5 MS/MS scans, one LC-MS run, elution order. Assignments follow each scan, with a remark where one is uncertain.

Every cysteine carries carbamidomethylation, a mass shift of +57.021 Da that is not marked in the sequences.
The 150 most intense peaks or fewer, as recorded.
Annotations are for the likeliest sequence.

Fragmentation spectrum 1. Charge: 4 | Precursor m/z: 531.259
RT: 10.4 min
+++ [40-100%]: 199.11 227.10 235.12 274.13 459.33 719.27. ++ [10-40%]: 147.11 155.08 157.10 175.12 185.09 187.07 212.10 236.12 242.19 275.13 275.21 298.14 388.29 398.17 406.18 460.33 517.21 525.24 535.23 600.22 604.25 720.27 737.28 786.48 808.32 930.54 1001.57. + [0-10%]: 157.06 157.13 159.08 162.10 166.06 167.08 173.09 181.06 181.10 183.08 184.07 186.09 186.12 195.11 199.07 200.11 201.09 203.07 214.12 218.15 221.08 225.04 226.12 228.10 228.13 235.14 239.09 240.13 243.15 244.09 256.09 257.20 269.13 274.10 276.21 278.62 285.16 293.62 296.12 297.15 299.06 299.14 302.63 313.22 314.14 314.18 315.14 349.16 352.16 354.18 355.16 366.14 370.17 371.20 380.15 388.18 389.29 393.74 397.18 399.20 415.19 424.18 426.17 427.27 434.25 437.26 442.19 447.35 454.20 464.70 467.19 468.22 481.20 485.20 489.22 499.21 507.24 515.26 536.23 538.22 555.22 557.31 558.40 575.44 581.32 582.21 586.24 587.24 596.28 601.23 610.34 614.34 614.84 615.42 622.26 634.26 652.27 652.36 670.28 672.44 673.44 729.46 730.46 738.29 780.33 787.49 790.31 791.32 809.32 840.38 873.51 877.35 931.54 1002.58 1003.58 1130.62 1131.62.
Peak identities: y1 = 147.11, y2 = 275.21, y3 = 388.29, y4 = 459.33, y5 = 558.40, y6 = 615.42, y7 = 672.44, y8 = 729.46, y9 = 786.48, y9²⁺ = 393.74, y10 = 873.51, y10²⁺ = 437.26, y11 = 930.54, y12 = 1001.57, y13 = 1130.62, y14²⁺ = 614.34, b2 = 235.12, b4 = 349.16, b5 = 406.18, b6 = 535.23, b7 = 622.26, b8 = 737.28, b9 = 808.32, y2-H2O = 257.20, b3-H2O = 274.13, b5-H2O = 388.18, b6-H2O = 517.21, b7-H2O = 604.25, b7-H2O²⁺ = 302.63, b8-H2O = 719.27, b9-H2O = 790.31, b10-H2O = 877.35, a9 = 780.33, int PG = 155.08, int GV = 157.10, int AS = 159.08, int SP-H2O = 167.08, int EA-CO = 173.09, int EA-H2O = 183.08, int SP = 185.09, int GE = 187.07, int PE-CO = 199.11, int EA = 201.09, int SD = 203.07, int PGG = 212.10, int GGV = 214.12, int PE = 227.10, int GVA = 228.13, int LK = 242.19, int GGE = 244.09, int GES-H2O = 256.09, int PGGG = 269.13, int GES = 274.10, int GGVA = 285.16, int SPE-H2O = 296.12, int PEA = 298.14, int ALK = 313.22, int SPE = 314.14, int PEAG = 355.16, int PGGGE = 398.17, int PEAGS = 442.19, int PGGGES = 485.20, int PEAGSG = 499.21, int PE-CO 13C = 200.11, b2 13C = 236.12, b3-H2O 13C = 275.13, y2 13C = 276.21, y3 13C = 389.29, y4 13C = 460.33, b6 13C = 536.23, y7 13C = 673.44, b8-H2O 13C = 720.27, y8 13C = 730.46, b8 13C = 738.29, y9 13C = 787.49, b9-H2O 13C = 791.32, b9 13C = 809.32, y11 13C = 931.54, y12 13C = 1002.58, y12 13C2 = 1003.58, y13 13C = 1131.62
Ranked matches:
1. HPGGGESDASPEAGSGGGGVALKK | 0.99
Explained intensity: 74%
Species: Homo sapiens

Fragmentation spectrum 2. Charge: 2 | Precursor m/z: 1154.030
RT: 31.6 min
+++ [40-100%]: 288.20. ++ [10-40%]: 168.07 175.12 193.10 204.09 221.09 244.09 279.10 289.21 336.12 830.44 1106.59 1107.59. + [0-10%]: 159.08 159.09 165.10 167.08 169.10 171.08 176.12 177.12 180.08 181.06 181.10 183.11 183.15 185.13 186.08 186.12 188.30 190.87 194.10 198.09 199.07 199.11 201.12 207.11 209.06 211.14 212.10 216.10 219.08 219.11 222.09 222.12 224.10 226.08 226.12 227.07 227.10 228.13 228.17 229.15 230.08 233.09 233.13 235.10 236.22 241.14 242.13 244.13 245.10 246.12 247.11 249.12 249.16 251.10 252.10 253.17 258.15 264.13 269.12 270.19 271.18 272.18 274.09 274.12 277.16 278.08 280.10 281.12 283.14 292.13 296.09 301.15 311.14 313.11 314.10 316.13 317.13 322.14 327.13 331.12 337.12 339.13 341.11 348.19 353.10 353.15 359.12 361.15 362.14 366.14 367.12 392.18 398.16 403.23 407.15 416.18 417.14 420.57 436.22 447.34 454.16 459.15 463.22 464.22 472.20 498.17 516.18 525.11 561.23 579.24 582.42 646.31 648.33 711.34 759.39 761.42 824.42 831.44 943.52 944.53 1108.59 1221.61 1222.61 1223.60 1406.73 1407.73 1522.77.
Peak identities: y1 = 175.12, y2 = 288.20, y3 = 403.23, y5 = 646.31, y6 = 759.39, y7 = 830.44, y8 = 943.52, y9 = 1106.59, y10 = 1221.61, y12 = 1406.73, b2 = 221.09, b3 = 336.12, y2-NH3 = 271.18, a2 = 193.10, int SA = 159.08, int IA = 185.13, int GK = 186.12, int QS-H2O = 198.09, int QS = 216.10, int LN = 228.13, int DQ = 244.09, int KD = 244.13, int YI-CO = 249.16, int YD-CO = 251.10, int YI = 277.16, int YD = 279.10, int DGK = 301.15, int DQS-H2O = 313.11, int SAY = 322.14, int DQS = 331.12, int NED-H2O = 341.11, int YIA = 348.19, int NED = 359.12, int DYI = 392.18, int YDQ = 407.15, int DGKD = 416.18, int DYIA = 463.22, int YDGK = 464.22, int LNED = 472.20, y1 13C = 176.12, a2 13C = 194.10, b2 13C = 222.09, int DQ 13C = 245.10, int YD 13C = 280.10, y2 13C = 289.21, b3 13C = 337.12, y7 13C = 831.44, y8 13C = 944.53, y9 13C = 1107.59, y9 13C2 = 1108.59, y10 13C = 1222.61, y12 13C = 1407.73
Ranked matches:
1. GYDQSAYDGKDYIALNEDLR isolated at M+1 | 0.85
Explained intensity: 65%
Species: Homo sapiens

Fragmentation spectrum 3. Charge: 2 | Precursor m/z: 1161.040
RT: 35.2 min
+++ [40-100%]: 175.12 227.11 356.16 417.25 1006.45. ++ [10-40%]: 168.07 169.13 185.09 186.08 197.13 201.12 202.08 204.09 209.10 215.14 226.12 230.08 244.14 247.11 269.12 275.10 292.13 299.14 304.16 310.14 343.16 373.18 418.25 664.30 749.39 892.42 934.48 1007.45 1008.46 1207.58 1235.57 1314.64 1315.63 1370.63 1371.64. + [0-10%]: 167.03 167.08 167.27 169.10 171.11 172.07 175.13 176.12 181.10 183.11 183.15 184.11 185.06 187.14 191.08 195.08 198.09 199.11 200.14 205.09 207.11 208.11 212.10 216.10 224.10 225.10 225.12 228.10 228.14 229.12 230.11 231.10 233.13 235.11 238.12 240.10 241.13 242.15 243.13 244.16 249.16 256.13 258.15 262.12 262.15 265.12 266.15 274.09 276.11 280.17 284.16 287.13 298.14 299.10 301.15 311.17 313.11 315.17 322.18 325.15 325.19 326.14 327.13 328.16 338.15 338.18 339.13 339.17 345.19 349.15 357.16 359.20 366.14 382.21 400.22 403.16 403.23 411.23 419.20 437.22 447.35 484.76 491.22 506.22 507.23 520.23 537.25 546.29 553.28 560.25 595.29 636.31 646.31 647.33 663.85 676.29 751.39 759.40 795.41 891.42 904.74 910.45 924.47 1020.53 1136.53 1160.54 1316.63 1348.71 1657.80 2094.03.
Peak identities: y1 = 175.12, y2 = 304.16, y3 = 417.25, y5 = 646.31, y6 = 759.40, y11 = 1314.64, b2 = 244.14, b3 = 373.18, b5 = 664.30, b7 = 891.42, b8 = 1006.45, b11 = 1235.57, y2-NH3 = 287.13, y3-NH3 = 400.22, b2-NH3 = 227.11, b3-NH3 = 356.16, a3 = 345.19, a5 = 636.31, a11 = 1207.58, prec²⁺ = 1160.54, int SAA-H2O = 212.10, int SAA = 230.11, int LND = 343.16, int YLND = 506.22, y1 13C = 176.12, b3-NH3 13C = 357.16, y3 13C = 418.25, int YLND 13C = 507.23, b7 13C = 892.42, b8 13C = 1007.45
Ranked matches:
1. SREYQLNDSAAYYLNDLER isolated at M+1 | 0.85
Explained intensity: 42%
Species: Homo sapiens

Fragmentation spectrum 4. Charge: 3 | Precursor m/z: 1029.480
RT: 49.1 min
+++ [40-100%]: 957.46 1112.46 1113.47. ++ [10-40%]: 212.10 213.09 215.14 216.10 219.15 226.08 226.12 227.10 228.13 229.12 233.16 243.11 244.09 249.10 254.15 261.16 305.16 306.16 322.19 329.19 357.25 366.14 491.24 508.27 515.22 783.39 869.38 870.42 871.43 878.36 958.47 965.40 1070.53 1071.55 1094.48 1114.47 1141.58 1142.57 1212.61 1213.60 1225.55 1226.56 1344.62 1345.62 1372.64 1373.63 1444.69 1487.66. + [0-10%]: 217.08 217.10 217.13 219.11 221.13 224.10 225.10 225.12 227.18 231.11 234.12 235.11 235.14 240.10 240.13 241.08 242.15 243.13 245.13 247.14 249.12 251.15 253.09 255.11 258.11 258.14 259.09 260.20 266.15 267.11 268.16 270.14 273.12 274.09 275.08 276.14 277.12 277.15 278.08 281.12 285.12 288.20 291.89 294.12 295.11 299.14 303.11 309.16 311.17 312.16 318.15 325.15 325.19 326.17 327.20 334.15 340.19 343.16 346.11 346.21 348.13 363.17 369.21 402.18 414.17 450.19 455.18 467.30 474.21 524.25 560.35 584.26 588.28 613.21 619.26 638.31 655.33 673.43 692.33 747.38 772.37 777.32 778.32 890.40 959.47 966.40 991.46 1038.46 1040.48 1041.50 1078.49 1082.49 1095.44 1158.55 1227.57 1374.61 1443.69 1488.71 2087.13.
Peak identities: y2 = 322.19, y3 = 508.27, y4 = 655.33, y6 = 783.39, y7 = 870.42, y8 = 957.46, y9 = 1070.53, y10 = 1141.58, y11 = 1212.61, b2 = 235.11, b7 = 869.38, b9 = 1112.46, b10 = 1225.55, y2-NH3 = 305.16, y3-NH3 = 491.24, y4-NH3 = 638.31, b3-H2O = 318.15, b9-NH3 = 1095.44, int SGA = 216.10, int GAF = 276.14, int CAA = 303.11, int NCA = 346.11, int SGAF = 363.17, int DRDQ = 515.22, y7 13C = 871.43, y8 13C = 958.47, y8 13C2 = 959.47, y9 13C = 1071.55, b9 13C = 1113.47, b9 13C2 = 1114.47, y11 13C = 1213.60, b10 13C = 1226.56
Ranked matches:
1. FSTFDRDQDLFVQNCAALSSGAFWFR isolated at M+1 | 0.70
2. FSTFDRDQDLFVQN(deam)CAALSSGAFWFR | 0.15
A deamidated peptide is hard to tell from a heavier isotope of the unmodified one.
Species: Homo sapiens

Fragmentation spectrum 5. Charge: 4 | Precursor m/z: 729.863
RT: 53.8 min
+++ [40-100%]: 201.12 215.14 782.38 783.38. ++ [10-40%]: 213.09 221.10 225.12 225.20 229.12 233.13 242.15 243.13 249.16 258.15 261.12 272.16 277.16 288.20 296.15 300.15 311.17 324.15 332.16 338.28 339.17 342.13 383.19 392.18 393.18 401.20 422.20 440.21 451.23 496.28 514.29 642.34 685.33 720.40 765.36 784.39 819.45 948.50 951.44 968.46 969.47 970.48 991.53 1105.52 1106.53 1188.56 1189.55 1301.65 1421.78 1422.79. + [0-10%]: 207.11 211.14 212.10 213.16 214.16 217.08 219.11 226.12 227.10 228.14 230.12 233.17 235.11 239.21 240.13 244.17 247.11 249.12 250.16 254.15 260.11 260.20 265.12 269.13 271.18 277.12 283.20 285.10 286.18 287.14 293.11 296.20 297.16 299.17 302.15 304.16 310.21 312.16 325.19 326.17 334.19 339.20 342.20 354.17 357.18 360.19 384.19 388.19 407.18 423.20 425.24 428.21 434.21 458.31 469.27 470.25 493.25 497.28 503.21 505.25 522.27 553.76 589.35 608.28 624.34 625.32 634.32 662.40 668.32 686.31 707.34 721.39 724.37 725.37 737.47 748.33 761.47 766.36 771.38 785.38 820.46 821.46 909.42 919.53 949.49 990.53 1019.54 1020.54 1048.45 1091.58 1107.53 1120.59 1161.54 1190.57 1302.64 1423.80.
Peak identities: y2 = 304.16, y3 = 451.23, y3²⁺ = 226.12, y4 = 522.27, y5 = 685.33, y6 = 782.38, y7 = 968.46, y8 = 1105.52, b2 = 215.14, b3 = 286.18, b4 = 401.20, b5 = 514.29, b6 = 642.34, y2-NH3 = 287.14, y3-NH3 = 434.21, y5-NH3 = 668.32, y6-NH3 = 765.36, y7-NH3 = 951.44, y9-CH4SO = 1188.56, y10-CH4SO = 1301.65, b4-H2O = 383.19, b5-H2O = 496.28, b6-H2O = 624.34, b6-NH3 = 625.32, int LAD = 300.15, int PYA = 332.16, int LDL = 342.20, int DLQ = 357.18, int YLD = 392.18, b4-H2O 13C = 384.19, int YLD 13C = 393.18, y6-NH3 13C = 766.36, y6 13C = 783.38, y6 13C2 = 784.39, y10-CH4SO 13C = 1302.64
Ranked matches:
1. TLADLQLEYLDLYLM(ox)HWPYAFER | 0.99
Explained intensity: 35%
Species: Homo sapiens

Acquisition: The sample was sourced from Homo sapiens. The study asks whether protein cargo in exosomes stays ubiquitylated, by profiling the proteome and ubiquitylation sites of human urinary exosomes. Exosome proteins were fractionated and analysed as a total proteome. Ubiquitin-remnant peptides were enriched by immunoprecipitation to map ubiquitylation sites and linkage types. Sample details: material: urinary exosomes. The protein sample was treated with trypsin for digestion. The method of fragmentation was HCD.